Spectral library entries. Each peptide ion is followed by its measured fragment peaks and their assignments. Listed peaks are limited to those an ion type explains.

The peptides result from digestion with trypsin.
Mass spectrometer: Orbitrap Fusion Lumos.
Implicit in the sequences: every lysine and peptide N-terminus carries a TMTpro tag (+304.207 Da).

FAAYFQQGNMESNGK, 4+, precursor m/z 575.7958
120.0806 (42%) "immonium F"
136.0755 (37%) "immonium Y"
202.0820 (4%) "SN internal"
257.1243 (5%) "QQ internal"
261.0906 (4%) "ME internal"
276.1335 (10%) "FQ internal"
300.1302 (6%) "QGN internal"
305.2139 (11%) "cleaved tag"
404.1914 (3%) "FQQ internal"
424.2873 (5%) "a1"
451.3202 (32%) "y1"
452.2833 (21%) "b1"
508.3412 (53%) "y2"
523.3195 (40%) "b2"
566.3656 (9%) "a3"
594.3571 (100%) "b3"
605.3581 (15%) "y3-NH3"
622.3846 (14%) "y3"
625.8094 (4%) "y9-H2O++"
692.3893 (13%) "y4-NH3"
709.4164 (24%) "y4"
729.4263 (13%) "a4"
757.4202 (77%) "b4"
820.4500 (3%) "y5-H2O"
821.4352 (4%) "y5-NH3"
838.4550 (7%) "y5"
876.4968 (4%) "a5"
904.4899 (17%) "b5"
1032.5472 (8%) "b6"
1140.5664 (2%) "y8"
Est. probability: 99%